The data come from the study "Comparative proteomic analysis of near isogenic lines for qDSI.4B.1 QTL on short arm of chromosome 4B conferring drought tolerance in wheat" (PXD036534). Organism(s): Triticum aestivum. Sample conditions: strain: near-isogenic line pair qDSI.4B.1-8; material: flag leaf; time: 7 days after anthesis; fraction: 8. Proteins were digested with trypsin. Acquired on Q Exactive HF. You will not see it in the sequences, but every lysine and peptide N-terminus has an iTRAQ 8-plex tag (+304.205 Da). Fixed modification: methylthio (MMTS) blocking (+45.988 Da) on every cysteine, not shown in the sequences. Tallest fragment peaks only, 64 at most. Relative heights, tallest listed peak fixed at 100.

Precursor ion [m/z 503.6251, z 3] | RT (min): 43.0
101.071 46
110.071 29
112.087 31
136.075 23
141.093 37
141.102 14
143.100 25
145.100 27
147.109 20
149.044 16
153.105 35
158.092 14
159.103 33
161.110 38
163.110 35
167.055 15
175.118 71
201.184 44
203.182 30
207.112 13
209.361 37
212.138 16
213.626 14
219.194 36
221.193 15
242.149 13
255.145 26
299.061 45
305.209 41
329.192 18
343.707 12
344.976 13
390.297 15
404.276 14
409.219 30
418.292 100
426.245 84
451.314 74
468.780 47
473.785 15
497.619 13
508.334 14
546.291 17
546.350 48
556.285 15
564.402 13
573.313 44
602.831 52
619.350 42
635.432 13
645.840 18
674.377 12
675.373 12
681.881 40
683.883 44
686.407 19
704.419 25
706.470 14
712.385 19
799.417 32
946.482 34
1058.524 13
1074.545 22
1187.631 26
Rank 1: LQFSRFPGPR - near certain
Formula: C63[13C]7H109N20[15N]O16
Error: -2.1 ppm
Backbone bonds with an ion: 7 of 9
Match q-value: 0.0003
Peak annotations: 101.071 is imm Q | 112.087 is imm R-NH3 | 158.092 is y1-NH3 | 175.118 is y1 | 213.626 is y4 2+ | 255.145 is y2-NH3 | 329.192 is y3 | 390.297 is a1 | 409.219 is y4-NH3 | 418.292 is b1 | 426.245 is y4 | 468.780 is b5 2+ | 497.619 is prec-H2O 3+ | 546.291 is y9 2+ | 546.350 is b2 | 556.285 is y5-NH3 | 573.313 is y5 | 619.350 is b8 2+ | 712.385 is y6-NH3 | 799.417 is y7-NH3 | 946.482 is y8-NH3 | 1074.545 is y9-NH3